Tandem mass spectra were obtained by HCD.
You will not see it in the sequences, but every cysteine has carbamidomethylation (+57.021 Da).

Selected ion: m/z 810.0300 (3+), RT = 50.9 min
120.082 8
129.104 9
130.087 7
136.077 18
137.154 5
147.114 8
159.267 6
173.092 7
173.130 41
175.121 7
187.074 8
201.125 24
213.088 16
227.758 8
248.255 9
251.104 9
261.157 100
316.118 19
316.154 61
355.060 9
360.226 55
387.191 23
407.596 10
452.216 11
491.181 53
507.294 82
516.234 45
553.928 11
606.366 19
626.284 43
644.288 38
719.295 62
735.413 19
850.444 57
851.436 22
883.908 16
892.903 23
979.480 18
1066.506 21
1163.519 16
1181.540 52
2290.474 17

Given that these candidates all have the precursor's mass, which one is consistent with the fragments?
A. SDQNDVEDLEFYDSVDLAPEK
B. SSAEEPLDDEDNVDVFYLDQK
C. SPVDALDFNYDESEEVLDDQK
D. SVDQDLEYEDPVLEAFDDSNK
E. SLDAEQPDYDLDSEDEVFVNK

E. b and y ions matched in the spectrum: 1 for A, 1 for B, 1 for C, 2 for D and 16 for E.

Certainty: 0.90
Fragment ions:
120.082	imm. F
129.104	y1-H2O
130.087	y1-NH3
136.077	imm. Y
147.114	y1
173.130	a2
187.074	internal-DA
201.125	b2
213.088	internal-PD
261.157	y2
316.118	internal-DAE
316.154	b3
360.226	y3
387.191	b4
491.181	internal-PDYD
507.294	y4
516.234	b5
606.366	y5
626.284	b6-H2O
644.288	b6
719.295	internal-PDYDLD
735.413	y6
850.444	y7
883.908	y15-H2O^2
892.903	y15^2
979.480	y8
1066.506	y9
1163.519	y10-H2O
1181.540	y10